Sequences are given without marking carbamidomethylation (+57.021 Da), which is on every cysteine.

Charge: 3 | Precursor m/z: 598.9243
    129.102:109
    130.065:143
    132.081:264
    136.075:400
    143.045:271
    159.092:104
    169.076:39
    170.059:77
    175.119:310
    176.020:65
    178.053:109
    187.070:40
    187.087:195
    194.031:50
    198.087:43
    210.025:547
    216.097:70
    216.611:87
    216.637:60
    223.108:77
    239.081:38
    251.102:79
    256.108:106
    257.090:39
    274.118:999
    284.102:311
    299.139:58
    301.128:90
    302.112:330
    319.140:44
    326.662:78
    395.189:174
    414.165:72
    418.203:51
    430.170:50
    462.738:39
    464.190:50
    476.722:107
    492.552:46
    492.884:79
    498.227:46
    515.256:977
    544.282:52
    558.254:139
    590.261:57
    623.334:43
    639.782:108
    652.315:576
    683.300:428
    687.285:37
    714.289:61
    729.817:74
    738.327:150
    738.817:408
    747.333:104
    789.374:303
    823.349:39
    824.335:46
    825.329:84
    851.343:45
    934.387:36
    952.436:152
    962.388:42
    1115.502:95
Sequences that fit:
* DWQSYYYHHPQDR	99%
Elemental formula: C82H103N23O24; Error: -2.0 ppm; Share of listed intensity explained: 69%; Cleavages seen: 10 of 12; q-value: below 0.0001; Protein match: Heterogeneous nuclear ribonucleoprotein U-like protein 2 (HNRNPUL2, Q1KMD3); Location: 721-733; Protein's organism: Homo sapiens; Observed mass: 1793.751 Da; Order taken from the database: D1-W2, Q11-D12
Fragment ions: 136.075 = immonium Y, 159.092 = immonium W, 175.119 = y1+, 198.087 = internal QS-H2O, 216.097 = internal QS, 223.108 = internal SY-CO, 251.102 = internal SY, 274.118 = a2+, 284.102 = b2-H2O+, 301.128 = internal YH, 302.112 = b2+, 326.662 = y5++, 395.189 = y6++, 414.165 = internal SYY, 418.203 = y3+, 430.170 = b3+, 464.190 = internal YYH, 476.722 = y7++, 498.227 = y4-NH3+, 515.256 = y4+, 558.254 = y8++, 639.782 = y9++, 652.315 = y5+, 683.300 = y10++, 738.327 = y11-H2O++, 738.817 = y11-NH3++, 747.333 = y11++, 789.374 = y6+, 952.436 = y7+, 1115.502 = y8+

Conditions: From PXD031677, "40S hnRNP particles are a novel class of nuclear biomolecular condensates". Species of origin: Homo sapiens. Proteolysis: trypsin.